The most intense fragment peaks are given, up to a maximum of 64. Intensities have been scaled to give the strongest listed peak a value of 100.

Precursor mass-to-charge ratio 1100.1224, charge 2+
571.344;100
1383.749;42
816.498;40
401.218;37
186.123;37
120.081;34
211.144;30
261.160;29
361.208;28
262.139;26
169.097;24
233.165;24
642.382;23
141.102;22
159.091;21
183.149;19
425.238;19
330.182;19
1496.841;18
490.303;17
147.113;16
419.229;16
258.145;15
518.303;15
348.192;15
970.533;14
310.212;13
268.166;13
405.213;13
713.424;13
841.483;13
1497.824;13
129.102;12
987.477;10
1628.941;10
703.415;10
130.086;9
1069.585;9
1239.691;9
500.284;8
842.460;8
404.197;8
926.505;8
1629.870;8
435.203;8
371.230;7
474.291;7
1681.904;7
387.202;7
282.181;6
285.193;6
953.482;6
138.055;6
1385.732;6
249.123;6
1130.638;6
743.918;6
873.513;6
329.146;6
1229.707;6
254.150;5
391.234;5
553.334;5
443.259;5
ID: FLSAVK(+57.02)IGSGLVQEAAPLVDK - fairly confident
Chemical formula: C100H167N25O30
Precursor mass error: -0.4 ppm
Share of listed intensity explained: 80%
Cleavages seen: 18 of 20
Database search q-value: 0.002
Precursor neutral mass: 2198.230 Da
Residues whose order the peaks leave open: F1-L2, G10-L11
Fragment annotation:
571.344;100 = y5
1383.749;42 = y14
816.498;40 = b7
401.218;37 = b4-H2O
186.123;37 = unknown
120.081;34 = imm. F
211.144;30 = int(PL)
261.160;29 = b2
361.208;28 = y3
262.139;26 = y2
169.097;24 = int(AP)
233.165;24 = a2
642.382;23 = y6
141.102;22 = int(AP-CO)
159.091;21 = unknown
183.149;19 = int(PL-CO)
425.238;19 = int(PLVD)
330.182;19 = b3-H2O
1496.841;18 = y15
490.303;17 = a5
147.113;16 = y1
419.229;16 = b4
258.145;15 = int(SAV)
518.303;15 = b5
348.192;15 = b3
970.533;14 = y9
310.212;13 = int(PLV)
268.166;13 = unknown
405.213;13 = unknown
713.424;13 = y7
841.483;13 = y16^2+
1497.824;13 = unknown
129.102;12 = y1-H2O
987.477;10 = unknown
1628.941;10 = unknown
703.415;10 = b6
130.086;9 = y1-NH3
1069.585;9 = y10
1239.691;9 = y12
500.284;8 = b5-H2O
842.460;8 = y8
404.197;8 = unknown
926.505;8 = unknown
1629.870;8 = unknown
435.203;8 = unknown
371.230;7 = int(LSAV)
474.291;7 = y4
1681.904;7 = unknown
387.202;7 = unknown
282.181;6 = int(APL)
285.193;6 = int(VK(+57.02))
953.482;6 = y9-NH3
138.055;6 = unknown
1385.732;6 = unknown
249.123;6 = unknown
1130.638;6 = unknown
743.918;6 = b14^2+
873.513;6 = b8
329.146;6 = int(QEA)
1229.707;6 = unknown
254.150;5 = unknown
391.234;5 = a4
553.334;5 = y5-H2O
443.259;5 = int(SAVK(+57.02))

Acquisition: The analysed material came from Salmo salar. Conditions of this sample: material: blood serum. enzyme=trypsin. These are HCD spectra acquired on Q Exactive.